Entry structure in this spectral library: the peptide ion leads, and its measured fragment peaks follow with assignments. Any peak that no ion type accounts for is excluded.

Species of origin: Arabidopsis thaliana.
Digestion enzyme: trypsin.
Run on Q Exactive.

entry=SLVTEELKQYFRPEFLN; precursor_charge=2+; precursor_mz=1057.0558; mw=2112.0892
Product m/z    RA             ion
512.271        9              b5-H2O
530.287        7              b5
619.302        15             y5
641.319        9              b6-H2O
659.329        8              b6
754.397        5              b7-H2O
775.409        14             y6
907.458        18             y14²⁺
922.480        23             y7
934.485        18             b15²⁺
948.492        7              y15-NH3²⁺
956.998        17             y15²⁺
991.026        23             b16²⁺
1028.562       16             b9
1048.539       88             p-NH3²⁺
1085.542       58             y8
1196.579       30             y9-NH3
1213.592       73             y9
1341.700       100            y10
1454.783       49             y11
1494.788       38             b12
1583.811       51             y12
1813.916       66             y14
Confidence: confident, 99%

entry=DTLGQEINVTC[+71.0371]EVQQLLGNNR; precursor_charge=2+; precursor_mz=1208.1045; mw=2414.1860
Product m/z    RA             ion
460.233        15             y4
515.254        2              b5
573.316        9              y5
644.294        8              b6
686.399        9              y6
757.370        6              b7
814.454        5              y7
942.508        16             y8
953.450        2              b9-NH3
970.487        5              b9
1041.583       7              y9
1170.624       8              y10
1344.671       32             y11
1445.719       100            y12
1544.792       29             y13
1658.833       90             y14
1771.914       32             y15
1900.957       23             y16
Confidence: fairly confident, 90%